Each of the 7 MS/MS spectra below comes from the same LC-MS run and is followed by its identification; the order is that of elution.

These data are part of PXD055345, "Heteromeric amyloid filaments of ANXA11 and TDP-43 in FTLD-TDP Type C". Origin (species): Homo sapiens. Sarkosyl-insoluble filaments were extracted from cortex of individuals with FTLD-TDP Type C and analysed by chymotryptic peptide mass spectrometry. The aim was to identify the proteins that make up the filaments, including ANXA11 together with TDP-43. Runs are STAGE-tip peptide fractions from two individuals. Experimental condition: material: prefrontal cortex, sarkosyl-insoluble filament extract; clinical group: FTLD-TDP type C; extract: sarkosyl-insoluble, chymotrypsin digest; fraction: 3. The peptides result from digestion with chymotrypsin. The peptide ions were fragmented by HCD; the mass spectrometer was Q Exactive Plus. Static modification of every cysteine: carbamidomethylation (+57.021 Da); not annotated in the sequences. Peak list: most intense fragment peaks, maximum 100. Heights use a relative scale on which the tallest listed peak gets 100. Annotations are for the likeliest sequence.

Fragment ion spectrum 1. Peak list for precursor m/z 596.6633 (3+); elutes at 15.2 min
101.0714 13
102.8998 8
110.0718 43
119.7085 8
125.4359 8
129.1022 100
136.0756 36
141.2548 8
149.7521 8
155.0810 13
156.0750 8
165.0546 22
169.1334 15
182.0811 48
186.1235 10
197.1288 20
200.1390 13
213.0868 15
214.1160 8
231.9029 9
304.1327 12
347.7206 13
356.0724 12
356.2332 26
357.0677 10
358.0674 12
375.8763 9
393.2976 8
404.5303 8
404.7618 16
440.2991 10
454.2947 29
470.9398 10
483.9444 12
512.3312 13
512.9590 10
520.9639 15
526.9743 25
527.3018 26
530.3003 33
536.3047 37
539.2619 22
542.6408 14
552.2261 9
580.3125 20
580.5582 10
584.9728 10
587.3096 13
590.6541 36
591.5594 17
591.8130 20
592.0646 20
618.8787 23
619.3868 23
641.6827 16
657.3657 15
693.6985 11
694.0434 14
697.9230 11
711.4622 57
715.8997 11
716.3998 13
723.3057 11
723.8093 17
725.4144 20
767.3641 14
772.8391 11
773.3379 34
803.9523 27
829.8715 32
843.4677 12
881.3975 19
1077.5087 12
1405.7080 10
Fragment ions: y1 at 182.0811, y5 at 552.2261, y7 at 767.3641, y8 at 881.3975, y10 at 1077.5087, y10^2 at 539.2619, b4 at 512.3312, b6 at 711.4622, b6^2 at 356.2332, b7^2 at 404.7618, b8^2 at 454.2947, b11^2 at 618.8787, b15^2 at 803.9523, b6-NH3^2 at 347.7206, b13-NH3^2 at 716.3998, precursor-H2O^3 at 590.6541, imm(Y) at 136.0756
Ranked matches: {"NRIKAKPVNSKPDSAY": 0.90}
Backbone bonds with an ion: 7 of 15
Protein match: Fatty acid CoA ligase Acsl3 (ACSL3, O95573)

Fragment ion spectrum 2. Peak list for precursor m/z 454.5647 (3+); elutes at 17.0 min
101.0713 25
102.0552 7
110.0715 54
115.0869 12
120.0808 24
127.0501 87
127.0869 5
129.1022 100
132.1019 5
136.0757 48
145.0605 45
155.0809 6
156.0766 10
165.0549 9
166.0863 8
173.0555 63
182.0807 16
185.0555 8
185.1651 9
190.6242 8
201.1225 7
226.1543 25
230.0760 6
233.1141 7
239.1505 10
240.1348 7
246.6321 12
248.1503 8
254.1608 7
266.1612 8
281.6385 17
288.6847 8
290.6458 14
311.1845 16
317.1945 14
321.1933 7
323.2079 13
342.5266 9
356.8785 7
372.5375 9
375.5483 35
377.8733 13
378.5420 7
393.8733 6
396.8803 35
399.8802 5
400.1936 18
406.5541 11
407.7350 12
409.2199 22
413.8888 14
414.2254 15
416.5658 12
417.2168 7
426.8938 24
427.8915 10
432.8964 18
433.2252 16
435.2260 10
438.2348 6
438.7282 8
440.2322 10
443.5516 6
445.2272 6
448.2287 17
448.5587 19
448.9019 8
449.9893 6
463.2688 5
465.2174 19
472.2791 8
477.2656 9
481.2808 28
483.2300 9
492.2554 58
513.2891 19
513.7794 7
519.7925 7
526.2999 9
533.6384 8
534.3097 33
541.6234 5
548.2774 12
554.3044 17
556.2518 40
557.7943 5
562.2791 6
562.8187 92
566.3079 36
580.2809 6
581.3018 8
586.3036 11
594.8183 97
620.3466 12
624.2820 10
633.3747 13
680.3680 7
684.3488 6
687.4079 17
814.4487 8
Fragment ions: y1 at 182.0807, y3 at 409.2199, y4 at 556.2518, y5 at 684.3488, y9^2 at 566.3079, y9^3 at 377.8733, y10^2 at 594.8183, y10^3 at 396.8803, y11^3 at 435.2260, b2 at 173.0555, b3 at 230.0760, b5 at 483.2300, b6 at 580.2809, b6^2 at 290.6458, y4-CH4SO at 492.2554, y5-CH4SO at 620.3466, y9-CH4SO^2 at 534.3097, y9-NH3^2 at 557.7943, y10-CH4SO^2 at 562.8187, y10-NH3^2 at 586.3036, b5-H2O at 465.2174, b5-H2O^2 at 233.1141, b6-H2O^2 at 281.6385, b11-H2O^2 at 581.3018, a2 at 145.0605, precursor-CH4SO^3 at 432.8964, precursor-H2O^3 at 448.2287, precursor-NH3^3 at 448.5587, internal-GPR at 311.1845, internal-PPK at 323.2079, imm(Y) at 136.0757
Ranked matches: {"GDGPRPPKM(ox)ARY isolated at M+1": 0.99}
Backbone bonds with an ion: 9 of 11
Protein match: ATP-dependent RNA helicase A (DHX9, Q08211)

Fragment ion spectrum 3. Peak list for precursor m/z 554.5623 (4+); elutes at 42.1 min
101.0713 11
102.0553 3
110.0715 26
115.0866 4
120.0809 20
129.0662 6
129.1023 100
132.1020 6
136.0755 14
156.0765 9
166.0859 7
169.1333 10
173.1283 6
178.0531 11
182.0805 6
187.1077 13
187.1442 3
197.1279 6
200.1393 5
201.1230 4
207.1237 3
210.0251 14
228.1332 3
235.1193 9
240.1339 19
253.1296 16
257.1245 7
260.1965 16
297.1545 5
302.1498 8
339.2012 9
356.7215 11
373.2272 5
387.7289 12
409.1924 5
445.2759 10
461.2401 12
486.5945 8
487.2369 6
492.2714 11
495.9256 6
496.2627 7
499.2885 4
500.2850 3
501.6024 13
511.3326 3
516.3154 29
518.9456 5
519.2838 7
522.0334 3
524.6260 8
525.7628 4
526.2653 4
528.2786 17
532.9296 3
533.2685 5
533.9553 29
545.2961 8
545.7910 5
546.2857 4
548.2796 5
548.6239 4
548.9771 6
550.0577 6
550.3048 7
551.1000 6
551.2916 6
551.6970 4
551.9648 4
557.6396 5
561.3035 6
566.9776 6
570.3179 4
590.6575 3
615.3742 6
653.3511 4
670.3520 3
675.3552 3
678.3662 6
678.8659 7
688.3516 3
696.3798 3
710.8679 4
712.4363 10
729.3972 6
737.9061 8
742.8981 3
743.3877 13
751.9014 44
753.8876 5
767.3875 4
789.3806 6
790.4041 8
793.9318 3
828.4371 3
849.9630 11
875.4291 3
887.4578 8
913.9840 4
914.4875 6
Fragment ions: y1 at 132.1020, y2 at 260.1965, y4 at 445.2759, y5 at 516.3154, y6 at 615.3742, y7 at 712.4363, y7^2 at 356.7215, y15^2 at 793.9318, b7 at 828.4371, b12^2 at 678.3662, b13^2 at 751.9014, b13^3 at 501.6024, b14^3 at 533.9553, b15^2 at 849.9630, b15^3 at 566.9776, b16^3 at 590.6575, b17^2 at 913.9840, y5-NH3 at 499.2885, b2-H2O at 240.1339, b13-H2O^2 at 742.8981, b13-NH3^2 at 743.3877, precursor-NH3^4 at 550.0577, internal-VAG at 228.1332, internal-AGQ at 257.1245, imm(Q) at 101.0713, imm(E) at 102.0553, imm(F) at 120.0809, precursor-NH3^4 isotope at 550.3048, b12^2 isotope at 678.8659, b17^2 isotope at 914.4875
Ranked matches: {"KEKIEAEKGRDAFPVAGQKL isolated at M+1": 0.99}
Backbone bonds with an ion: 10 of 19
Protein match: UV excision repair protein RAD23 homolog A (RAD23A, P54725)

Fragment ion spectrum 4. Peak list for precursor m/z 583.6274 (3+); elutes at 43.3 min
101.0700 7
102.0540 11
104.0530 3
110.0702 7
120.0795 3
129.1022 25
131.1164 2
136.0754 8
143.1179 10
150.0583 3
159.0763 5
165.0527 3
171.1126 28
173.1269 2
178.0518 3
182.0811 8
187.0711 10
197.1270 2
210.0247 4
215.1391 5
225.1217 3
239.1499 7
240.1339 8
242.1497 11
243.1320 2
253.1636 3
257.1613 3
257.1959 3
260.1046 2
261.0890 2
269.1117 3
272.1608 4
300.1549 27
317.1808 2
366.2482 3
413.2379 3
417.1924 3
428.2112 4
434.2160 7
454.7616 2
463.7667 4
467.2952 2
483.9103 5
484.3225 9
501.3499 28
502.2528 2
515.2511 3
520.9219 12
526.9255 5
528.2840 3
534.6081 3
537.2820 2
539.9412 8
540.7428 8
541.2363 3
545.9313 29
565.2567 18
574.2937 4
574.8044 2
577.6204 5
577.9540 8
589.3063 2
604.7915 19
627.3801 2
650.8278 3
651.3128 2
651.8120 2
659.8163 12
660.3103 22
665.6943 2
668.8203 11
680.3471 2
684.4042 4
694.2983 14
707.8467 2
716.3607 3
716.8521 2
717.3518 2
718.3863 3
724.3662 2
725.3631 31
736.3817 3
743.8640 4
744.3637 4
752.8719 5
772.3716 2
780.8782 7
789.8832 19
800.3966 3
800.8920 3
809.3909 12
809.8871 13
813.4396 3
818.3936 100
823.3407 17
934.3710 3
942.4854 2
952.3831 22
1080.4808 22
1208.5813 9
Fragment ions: y1 at 150.0583, y3 at 434.2160, y4 at 565.2567, y5 at 694.2983, y6 at 823.3407, y7 at 952.3831, y8 at 1080.4808, y8^2 at 540.7428, y9 at 1208.5813, y9^2 at 604.7915, y10^2 at 668.8203, y11^2 at 725.3631, y11^3 at 483.9103, y12^2 at 789.8832, y12^3 at 526.9255, y13^2 at 818.3936, y13^3 at 545.9313, b2 at 171.1126, b3 at 300.1549, b4 at 413.2379, b8^2 at 463.7667, b9^2 at 528.2840, b12^2 at 736.3817, y2-H2O at 260.1046, y2-NH3 at 261.0890, y3-NH3 at 417.1924, y7-H2O at 934.3710, y10-H2O^2 at 659.8163, y10-NH3^2 at 660.3103, y11-H2O^2 at 716.3607, y11-NH3^2 at 716.8521, y12-H2O^2 at 780.8782, y13-H2O^2 at 809.3909, y13-NH3^2 at 809.8871, b8-H2O^2 at 454.7616, a2 at 143.1179, a3 at 272.1608, precursor-H2O^3 at 577.6204, precursor-NH3^3 at 577.9540, internal-GE-CO at 159.0763, internal-GE at 187.0711, internal-EL-CO at 215.1391, internal-EL-H2O at 225.1217, internal-LQ at 242.1497, internal-EL at 243.1320, internal-QK at 257.1613, internal-KK at 257.1959, internal-GELQ at 428.2112, imm(Q) at 101.0700, imm(E) at 102.0540, imm(M) at 104.0530, y11-NH3^2 isotope at 717.3518
Ranked matches: {"LGELQKKEEEMRQM": 0.99}
Backbone bonds with an ion: 13 of 13

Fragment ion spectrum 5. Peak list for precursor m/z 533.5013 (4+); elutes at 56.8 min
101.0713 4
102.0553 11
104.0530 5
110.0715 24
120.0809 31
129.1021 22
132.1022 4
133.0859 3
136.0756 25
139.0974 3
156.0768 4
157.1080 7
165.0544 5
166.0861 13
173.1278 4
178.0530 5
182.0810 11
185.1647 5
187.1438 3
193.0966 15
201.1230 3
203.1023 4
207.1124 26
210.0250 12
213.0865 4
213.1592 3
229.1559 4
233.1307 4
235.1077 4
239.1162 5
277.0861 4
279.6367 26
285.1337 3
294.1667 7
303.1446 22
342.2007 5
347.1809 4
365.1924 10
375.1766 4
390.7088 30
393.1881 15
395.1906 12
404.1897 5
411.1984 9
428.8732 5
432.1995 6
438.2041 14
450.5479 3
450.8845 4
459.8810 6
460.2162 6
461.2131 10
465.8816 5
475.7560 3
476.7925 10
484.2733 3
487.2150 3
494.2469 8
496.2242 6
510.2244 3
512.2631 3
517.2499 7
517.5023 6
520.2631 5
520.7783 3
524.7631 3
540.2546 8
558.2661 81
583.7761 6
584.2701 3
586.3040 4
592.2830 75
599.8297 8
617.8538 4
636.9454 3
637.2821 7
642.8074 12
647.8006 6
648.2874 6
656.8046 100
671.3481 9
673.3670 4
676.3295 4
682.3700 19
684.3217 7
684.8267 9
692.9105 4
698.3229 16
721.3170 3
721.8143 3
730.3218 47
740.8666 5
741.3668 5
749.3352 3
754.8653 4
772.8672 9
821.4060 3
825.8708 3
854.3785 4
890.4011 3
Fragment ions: y1 at 166.0861, y2 at 303.1446, y3 at 404.1897, y4 at 461.2131, y5 at 558.2661, y5^2 at 279.6367, y6 at 671.3481, b2 at 294.1667, b4 at 520.2631, b10^2 at 592.2830, b10^3 at 395.1906, b11^2 at 656.8046, b11^3 at 438.2041, b12^2 at 730.3218, b12^3 at 487.2150, y2-H2O at 285.1337, y5-H2O at 540.2546, b11-H2O^2 at 647.8006, b11-NH3^2 at 648.2874, b12-H2O^2 at 721.3170, b12-NH3^2 at 721.8143, precursor-CH4SO^4 at 517.2499, internal-SF-CO at 207.1124, internal-SF at 235.1077, internal-EM(ox) at 277.0861, internal-PGTH at 393.1881, imm(E) at 102.0553, imm(M) at 104.0530, imm(H) at 110.0715, imm(F) at 120.0809, precursor-CH4SO^4 isotope at 517.5023
Ranked matches: {"RHPEARSSFDEM(ox)LPGTHF isolated at M+1": 0.99}
Backbone bonds with an ion: 10 of 17
Protein match: 2-oxoglutarate dehydrogenase complex component E1 (OGDH, Q02218)

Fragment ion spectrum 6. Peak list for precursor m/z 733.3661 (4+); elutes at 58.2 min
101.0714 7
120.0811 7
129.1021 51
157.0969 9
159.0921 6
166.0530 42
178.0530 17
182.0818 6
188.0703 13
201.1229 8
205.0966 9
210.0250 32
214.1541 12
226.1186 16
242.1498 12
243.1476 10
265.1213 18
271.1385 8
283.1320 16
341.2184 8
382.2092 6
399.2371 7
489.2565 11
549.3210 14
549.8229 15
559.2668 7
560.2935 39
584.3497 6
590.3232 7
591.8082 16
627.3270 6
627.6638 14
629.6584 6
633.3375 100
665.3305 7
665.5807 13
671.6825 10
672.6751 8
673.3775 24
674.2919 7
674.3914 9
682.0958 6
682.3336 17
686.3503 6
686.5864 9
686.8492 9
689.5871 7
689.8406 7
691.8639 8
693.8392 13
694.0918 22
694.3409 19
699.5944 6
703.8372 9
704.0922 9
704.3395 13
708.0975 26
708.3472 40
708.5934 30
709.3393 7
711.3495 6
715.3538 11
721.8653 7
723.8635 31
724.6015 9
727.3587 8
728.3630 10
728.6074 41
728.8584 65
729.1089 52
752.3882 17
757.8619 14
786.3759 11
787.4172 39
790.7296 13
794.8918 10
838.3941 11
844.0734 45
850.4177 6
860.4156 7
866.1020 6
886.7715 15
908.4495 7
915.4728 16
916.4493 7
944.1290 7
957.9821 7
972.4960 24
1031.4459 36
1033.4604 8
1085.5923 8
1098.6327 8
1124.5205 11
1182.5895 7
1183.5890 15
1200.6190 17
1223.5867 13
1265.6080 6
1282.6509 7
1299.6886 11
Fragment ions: y1 at 205.0966, y3 at 489.2565, y4 at 560.2935, y5 at 673.3775, y6 at 787.4172, y7 at 915.4728, y8 at 972.4960, y15^3 at 590.3232, y16^3 at 633.3375, y17^3 at 671.6825, y19^3 at 752.3882, y20^3 at 790.7296, y21^2 at 1265.6080, y21^3 at 844.0734, y22^3 at 886.7715, y22^4 at 665.3305, y23^4 at 693.8392, y24^4 at 708.0975, b2 at 157.0969, b3 at 271.1385, b4 at 399.2371, b5 at 559.2668, b6 at 674.2919, b9 at 1031.4459, b13^2 at 757.8619, b14^2 at 786.3759, b15^2 at 850.4177, b23^3 at 866.1020, b4-NH3 at 382.2092, a2 at 129.1021, a3 at 243.1476, precursor-H2O^4 at 728.3630, precursor-NH3^4 at 728.6074, imm(Q) at 101.0714, imm(W) at 159.0921, y22^4 isotope at 665.5807, y23^4 isotope at 694.0918, y23^4 2nd isotope at 694.3409, y24^4 isotope at 708.3472, y24^4 2nd isotope at 708.5934, precursor-NH3^4 isotope at 728.8584, precursor-NH3^4 2nd isotope at 729.1089
Ranked matches: {"VGNKCDLEDERVVGKEQGQNLARQW isolated at M+2": 0.99}
Backbone bonds with an ion: 20 of 24

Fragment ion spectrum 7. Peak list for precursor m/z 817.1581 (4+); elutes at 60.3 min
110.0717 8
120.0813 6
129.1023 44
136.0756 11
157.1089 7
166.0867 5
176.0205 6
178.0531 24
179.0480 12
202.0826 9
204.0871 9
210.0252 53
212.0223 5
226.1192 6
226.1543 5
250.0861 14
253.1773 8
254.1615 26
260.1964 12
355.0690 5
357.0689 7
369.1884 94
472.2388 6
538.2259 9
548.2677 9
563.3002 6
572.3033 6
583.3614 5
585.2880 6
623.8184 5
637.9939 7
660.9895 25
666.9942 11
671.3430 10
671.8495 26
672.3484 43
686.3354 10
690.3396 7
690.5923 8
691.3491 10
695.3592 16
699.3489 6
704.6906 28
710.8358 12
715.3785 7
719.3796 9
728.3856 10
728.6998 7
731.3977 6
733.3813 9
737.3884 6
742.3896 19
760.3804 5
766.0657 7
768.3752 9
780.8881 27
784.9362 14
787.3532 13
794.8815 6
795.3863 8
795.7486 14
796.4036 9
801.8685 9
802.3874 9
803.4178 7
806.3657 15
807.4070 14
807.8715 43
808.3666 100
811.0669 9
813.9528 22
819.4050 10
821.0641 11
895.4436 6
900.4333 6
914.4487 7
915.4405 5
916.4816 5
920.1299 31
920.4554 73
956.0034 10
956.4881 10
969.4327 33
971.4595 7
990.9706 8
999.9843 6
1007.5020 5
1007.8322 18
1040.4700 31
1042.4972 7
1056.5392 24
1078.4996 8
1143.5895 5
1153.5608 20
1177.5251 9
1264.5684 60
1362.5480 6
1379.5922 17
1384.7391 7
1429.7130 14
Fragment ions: y2 at 260.1964, y6 at 691.3491, y7 at 806.3657, y8 at 969.4327, y9 at 1040.4700, y10 at 1153.5608, b2 at 202.0826, b19^2 at 999.9843, b19^3 at 666.9942, b20^2 at 1056.5392, b20^3 at 704.6906, b21^3 at 742.3896, b22^3 at 766.0657, y13-H2O^2 at 710.8358, b8-H2O at 795.3863, b11-NH3^2 at 548.2677, b19-H2O^2 at 990.9706, imm(Y) at 136.0756
Ranked matches: {"SNPKTTSPNKGKEKEAEDGIIAYDDCGVKL isolated at M+1": 0.90}
Backbone bonds with an ion: 8 of 29
Protein match: Cold shock domain-containing protein E1 (CSDE1, O75534)